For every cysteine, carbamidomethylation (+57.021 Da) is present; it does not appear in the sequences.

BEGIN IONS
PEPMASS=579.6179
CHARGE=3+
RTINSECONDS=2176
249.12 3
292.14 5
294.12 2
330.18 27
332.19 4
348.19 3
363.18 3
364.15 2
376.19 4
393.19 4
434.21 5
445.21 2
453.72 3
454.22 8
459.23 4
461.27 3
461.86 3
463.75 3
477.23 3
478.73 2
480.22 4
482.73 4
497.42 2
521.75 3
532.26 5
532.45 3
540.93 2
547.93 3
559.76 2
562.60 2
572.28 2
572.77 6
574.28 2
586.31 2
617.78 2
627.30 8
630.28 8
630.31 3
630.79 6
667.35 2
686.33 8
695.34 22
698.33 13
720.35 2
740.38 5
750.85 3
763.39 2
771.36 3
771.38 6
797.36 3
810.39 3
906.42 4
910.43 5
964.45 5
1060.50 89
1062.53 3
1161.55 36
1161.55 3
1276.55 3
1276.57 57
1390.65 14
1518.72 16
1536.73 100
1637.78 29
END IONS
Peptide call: VTFLDTPGHAAFSSMR
Certainty: likely, 75%
Other candidates: VTFLDTPGHAAFSAM[+15.9949]R (unlikely, 25%)
Different peptides fit this precursor.
Fragment matches, taking the likeliest candidate: 249.12 = internal-TF; 292.14 = internal-PGH; 330.18 = b3-H2O; 348.19 = b3; 363.18 = internal-PGHA; 393.19 = y3; 434.21 = internal-PGHAA; 445.21 = y8-NH3(2+); 453.72 = y8(2+); 461.27 = b4; 477.23 = internal-TFLD; 480.22 = y4; 521.75 = y10-H2O(2+); 572.28 = y11-H2O(2+); 572.77 = y11-NH3(2+); 627.30 = y5; 630.28 = y12-NH3(2+); 686.33 = y13-H2O(2+); 695.34 = y13(2+); 698.33 = y6; 810.39 = y15-H2O(2+); 906.42 = y8; 1060.50 = y10; 1161.55 = y11; 1276.57 = y12; 1518.72 = y14-H2O; 1536.73 = y14; 1637.78 = y15

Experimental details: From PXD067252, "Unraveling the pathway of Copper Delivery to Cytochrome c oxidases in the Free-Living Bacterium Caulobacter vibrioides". Derived from Caulobacter vibrioides NA1000. Experimental condition: strain: NA1000; material: whole cells. The sample was digested using trypsin. Which instrument? timsTOF Pro.